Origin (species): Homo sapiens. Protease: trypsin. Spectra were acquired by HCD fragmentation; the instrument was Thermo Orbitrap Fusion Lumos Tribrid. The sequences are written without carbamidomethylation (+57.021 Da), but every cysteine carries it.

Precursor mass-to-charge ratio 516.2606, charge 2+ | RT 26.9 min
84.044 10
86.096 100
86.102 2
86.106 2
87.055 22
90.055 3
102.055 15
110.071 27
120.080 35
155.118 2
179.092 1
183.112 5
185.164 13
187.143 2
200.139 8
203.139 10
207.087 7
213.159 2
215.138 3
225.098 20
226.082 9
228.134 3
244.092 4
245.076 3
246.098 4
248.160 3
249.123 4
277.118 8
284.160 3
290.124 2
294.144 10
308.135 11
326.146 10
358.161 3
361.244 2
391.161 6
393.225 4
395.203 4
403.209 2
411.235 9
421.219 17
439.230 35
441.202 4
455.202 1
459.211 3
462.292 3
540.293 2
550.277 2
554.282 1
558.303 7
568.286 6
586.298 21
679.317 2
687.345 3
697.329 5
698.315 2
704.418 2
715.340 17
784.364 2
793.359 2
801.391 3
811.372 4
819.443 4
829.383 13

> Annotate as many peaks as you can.
90.055 -> y1 +A | 203.139 -> y2 +L | 225.098 -> b2 +HS | 326.146 -> b3 +T | 439.230 -> b4 +I | 586.298 -> b5 +F | 715.340 -> b6 +E | 829.383 -> b7 +N | 207.087 -> b2-H2O | 308.135 -> b3-H2O | 421.219 -> b4-H2O | 568.286 -> b5-H2O | 697.329 -> b6-H2O | 811.372 -> b7-H2O | 411.235 -> a4 | 558.303 -> a5 | 687.345 -> a6 | 801.391 -> a7 | 187.143 -> internal TI-CO | 200.139 -> internal NL-CO | 215.138 -> internal TI | 226.082 -> internal EN-H2O | 228.134 -> internal NL | 244.092 -> internal EN | 249.123 -> internal FE-CO | 277.118 -> internal FE | 391.161 -> internal FEN | 84.044 -> imm E-H2O | 86.096 -> imm L/I | 87.055 -> imm N | 102.055 -> imm E | 110.071 -> imm H | 120.080 -> imm F

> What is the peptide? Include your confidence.
HSTIFENLA - confident

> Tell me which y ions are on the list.
y1 and y2.

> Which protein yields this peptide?
Serotransferrin (TF, P02787), residues 226 to 234.

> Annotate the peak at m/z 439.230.
For m/z 439.230, the assignment is b4: the first 4 residues (HSTI), charge 1+.